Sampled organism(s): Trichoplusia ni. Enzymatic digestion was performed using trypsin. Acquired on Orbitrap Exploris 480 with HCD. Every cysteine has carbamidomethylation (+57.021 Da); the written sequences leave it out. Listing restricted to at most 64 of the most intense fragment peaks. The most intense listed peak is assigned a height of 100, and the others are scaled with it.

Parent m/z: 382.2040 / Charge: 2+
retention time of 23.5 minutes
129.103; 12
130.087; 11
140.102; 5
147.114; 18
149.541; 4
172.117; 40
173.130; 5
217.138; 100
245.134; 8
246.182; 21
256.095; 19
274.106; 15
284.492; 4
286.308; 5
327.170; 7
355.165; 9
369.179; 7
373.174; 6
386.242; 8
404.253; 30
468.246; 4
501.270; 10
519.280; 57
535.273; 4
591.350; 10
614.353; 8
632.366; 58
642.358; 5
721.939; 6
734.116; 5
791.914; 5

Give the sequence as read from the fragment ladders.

Charge 2+ and m/z 382.2040 put the neutral mass of the precursor at 762.393 Da.

For the y series, read from the C-terminus and start from water plus a proton (19.018):
y1 147.114: +128.096 = K
y2 246.182: +99.068 = V
y4 404.253: +158.071 = a mass that would fit A + S, or G + T
y5 519.280: +115.027 = D
y6 632.366: +113.086 = L/I
Delta mass, final y ion to intact peptide (MH+): 131.03 = M

Partial sequence: MLD<gap 158.071>VK. L = Leu or Ile.

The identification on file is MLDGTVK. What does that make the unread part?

- GT: calculated 158.069, observed 158.071
Total: 762.395 Da calculated, 762.393 Da from the precursor.

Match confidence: confident, 99%
Labelled peaks: 147.114 [y1 +K]; 246.182 [y2 +V]; 404.253 [y4 +GT]; 519.280 [y5 +D]; 632.366 [y6 +L]; 245.134 [b2 +ML]; 129.103 [y1-H2O]; 130.087 [y1-NH3]; 386.242 [y4-H2O]; 501.270 [y5-H2O]; 614.353 [y6-H2O]; 217.138 [a2]; 256.095 [internal-DGT-H2O]; 274.106 [internal-DGT]; 373.174 [internal-DGTV]